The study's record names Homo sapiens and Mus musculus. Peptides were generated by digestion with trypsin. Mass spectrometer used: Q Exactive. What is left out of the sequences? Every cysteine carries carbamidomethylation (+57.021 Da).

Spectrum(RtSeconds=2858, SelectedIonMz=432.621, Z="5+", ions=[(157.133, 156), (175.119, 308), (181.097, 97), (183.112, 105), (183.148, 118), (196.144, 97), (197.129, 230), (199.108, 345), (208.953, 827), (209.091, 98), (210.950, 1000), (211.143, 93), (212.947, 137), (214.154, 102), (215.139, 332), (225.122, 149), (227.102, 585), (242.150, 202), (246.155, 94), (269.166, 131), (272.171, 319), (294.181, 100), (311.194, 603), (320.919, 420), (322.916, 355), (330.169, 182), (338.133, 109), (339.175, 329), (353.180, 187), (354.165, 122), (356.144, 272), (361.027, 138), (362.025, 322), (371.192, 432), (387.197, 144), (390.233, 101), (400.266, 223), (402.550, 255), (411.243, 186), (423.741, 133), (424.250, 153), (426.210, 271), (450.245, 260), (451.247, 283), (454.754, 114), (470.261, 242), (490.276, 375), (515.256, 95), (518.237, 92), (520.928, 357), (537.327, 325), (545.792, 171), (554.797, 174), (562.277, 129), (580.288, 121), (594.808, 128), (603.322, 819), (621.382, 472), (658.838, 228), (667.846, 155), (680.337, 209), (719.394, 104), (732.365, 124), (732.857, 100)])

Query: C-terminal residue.
Arginine (R)

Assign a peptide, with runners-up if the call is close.
QLEVEPEEPEAENKHKPR (99%)

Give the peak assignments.
y(1) (175.119); a(2) (214.154); b(2)-NH3 (225.122); b(2) (242.150); y(4)(2+) (269.166); y(2) (272.171); EPE-H2O internal (338.133); b(3)-H2O (353.180); b(3)-NH3 (354.165); EPE internal (356.144); b(3) (371.192); y(6)(2+) (390.233); y(3) (400.266); y(10)(3+) (402.550); y(7)(2+) (454.754); b(4) (470.261); y(8)(2+) (490.276); y(13)(3+) (520.928); y(4) (537.327); y(9)-H2O(2+) (545.792); y(9)(2+) (554.797); y(10)-NH3(2+) (594.808); y(10)(2+) (603.322); y(11)-H2O(2+) (658.838); y(11)(2+) (667.846); y(12)(2+) (732.365)

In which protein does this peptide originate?
Lon protease homolog, mitochondrial (LONP1, P36776, Homo sapiens), residues 219 to 236.

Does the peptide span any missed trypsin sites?
n = 1; after K14.

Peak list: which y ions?
y1, y2, y3, y4, y6, y7, y8, y9, y10, y11, y12 and y13.

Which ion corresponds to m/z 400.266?
You are looking at y(3) at m/z 400.266, which corresponds to the last 3 residues (KPR), charge 1+.